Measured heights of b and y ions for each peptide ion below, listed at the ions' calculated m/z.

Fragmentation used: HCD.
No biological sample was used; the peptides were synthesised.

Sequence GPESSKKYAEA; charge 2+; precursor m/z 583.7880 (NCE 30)
(155.081 69)(b2) (219.098 17)(y2) (284.124 53)(b3) (290.135 12)(y3)
(371.156 14)(b4) (439.224 10)(b8 2+) (442.230 14)(y8 2+) (458.188 9)(b5)
(474.743 24)(b9 2+) (506.751 12)(y9 2+) (539.264 100)(b10 2+) (555.277 47)(y10 2+)
(581.293 24)(y5) (709.388 19)(y6) (714.378 29)(b7) (796.420 66)(y7)
(877.441 24)(b8) (883.452 59)(y8) (948.479 38)(b9) (1012.495 29)(y9)

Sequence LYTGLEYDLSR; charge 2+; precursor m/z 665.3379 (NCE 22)
(175.119 2)(y1) (262.151 6)(y2) (277.155 57)(b2) (375.235 5)(y3)
(378.202 20)(b3) (435.224 6)(b4) (448.230 3)(y7 2+) (490.262 10)(y4)
(527.264 44)(y9 2+) (548.308 11)(b5) (608.796 12)(y10 2+) (653.325 31)(y5)
(677.350 7)(b6) (782.368 45)(y6) (840.414 1)(b7) (895.452 12)(y7)
(952.473 41)(y8) (955.441 2)(b8) (1053.521 100)(y9) (1216.584 5)(y10)

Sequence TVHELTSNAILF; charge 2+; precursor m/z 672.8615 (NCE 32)
(166.086 22)(y1) (201.123 1)(b2) (279.170 36)(y2) (338.182 8)(b3)
(341.182 2)(b6 2+) (441.719 8)(b8 2+) (467.225 18)(b4) (477.238 17)(b9 2+)
(580.309 18)(b5) (681.357 13)(b6) (768.389 5)(b7) (882.432 23)(b8)
(953.469 100)(b9) (1066.553 21)(b10)

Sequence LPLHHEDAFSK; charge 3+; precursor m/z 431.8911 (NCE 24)
(147.113 3)(y1) (211.144 4)(b2) (234.145 4)(y2) (417.193 7)(y7 2+)
(421.711 1)(b7 2+) (452.250 4)(y4) (485.723 23)(y8 2+) (542.265 21)(y9 2+)
(567.277 3)(y5) (590.791 100)(y10 2+) (696.320 4)(y6) (833.379 11)(y7)
(970.438 3)(y8)

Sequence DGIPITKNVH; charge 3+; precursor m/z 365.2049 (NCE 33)
(156.077 100)(y1) (173.056 7)(b2) (255.145 14)(y2) (286.140 2)(b3)
(299.669 5)(y5 2+) (356.211 12)(y6 2+) (369.188 20)(y3) (404.737 78)(y7 2+)
(461.279 2)(y8 2+) (497.283 12)(y4) (598.331 63)(y5) (711.415 19)(y6)
(808.468 4)(y7)